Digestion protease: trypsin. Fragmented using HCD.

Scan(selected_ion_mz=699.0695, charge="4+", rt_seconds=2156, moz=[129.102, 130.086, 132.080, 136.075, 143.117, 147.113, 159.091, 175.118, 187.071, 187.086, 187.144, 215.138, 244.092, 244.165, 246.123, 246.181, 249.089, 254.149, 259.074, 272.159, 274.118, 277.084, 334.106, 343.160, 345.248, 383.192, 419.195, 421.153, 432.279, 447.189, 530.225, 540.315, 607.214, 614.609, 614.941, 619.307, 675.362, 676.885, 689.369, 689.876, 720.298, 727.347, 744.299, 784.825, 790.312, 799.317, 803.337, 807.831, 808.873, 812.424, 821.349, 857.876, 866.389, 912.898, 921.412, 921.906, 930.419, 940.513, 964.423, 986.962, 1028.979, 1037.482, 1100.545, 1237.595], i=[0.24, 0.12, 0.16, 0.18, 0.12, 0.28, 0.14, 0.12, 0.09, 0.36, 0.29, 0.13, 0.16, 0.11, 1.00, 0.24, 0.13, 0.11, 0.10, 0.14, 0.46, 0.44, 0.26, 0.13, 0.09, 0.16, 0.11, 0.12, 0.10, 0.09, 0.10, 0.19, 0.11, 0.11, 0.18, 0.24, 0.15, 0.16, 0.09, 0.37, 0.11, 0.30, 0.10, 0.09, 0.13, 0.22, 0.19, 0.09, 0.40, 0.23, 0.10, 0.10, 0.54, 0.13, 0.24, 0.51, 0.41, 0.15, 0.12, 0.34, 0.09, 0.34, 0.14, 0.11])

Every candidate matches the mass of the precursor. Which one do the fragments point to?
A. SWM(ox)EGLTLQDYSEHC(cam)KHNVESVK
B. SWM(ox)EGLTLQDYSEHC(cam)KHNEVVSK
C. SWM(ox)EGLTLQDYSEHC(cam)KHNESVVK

SWM(ox)EGLTLQDYSEHC(cam)KHNESVVK, listed as C. b and y ions matched in the spectrum: 19 for A, 19 for B and 21 for C.

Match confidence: secure, 99%
Identified fragments:
147.113: y1+
246.181: y2+
345.248: y3+
432.279: y4+
675.362: y6+
812.424: y7+
940.513: y8+
1100.545: y9+
1237.595: y10+
619.307: y10++
727.347: y12++
808.873: y13++
866.389: y14++
930.419: y15++
986.962: y16++
1037.482: y17++
274.118: b2+
421.153: b3+
607.214: b5+
720.298: b6+
821.349: b7+
129.102: y1-H2O+
130.086: y1-NH3+
272.159: y5-H2O++
857.876: y14-NH3++
921.412: y15-H2O++
921.906: y15-NH3++
1028.979: y17-NH3++
803.337: b7-H2O+
246.123: a2+
187.071: int(EG)
187.144: int(LT-CO)
215.138: int(LT)
244.092: int(QD)
249.089: int(M(ox)E-CO)
259.074: int(M(ox)E-H2O)
277.084: int(M(ox)E)
334.106: int(M(ox)EG)
447.189: int(M(ox)EGL)
136.075: imm. Y
159.091: imm. W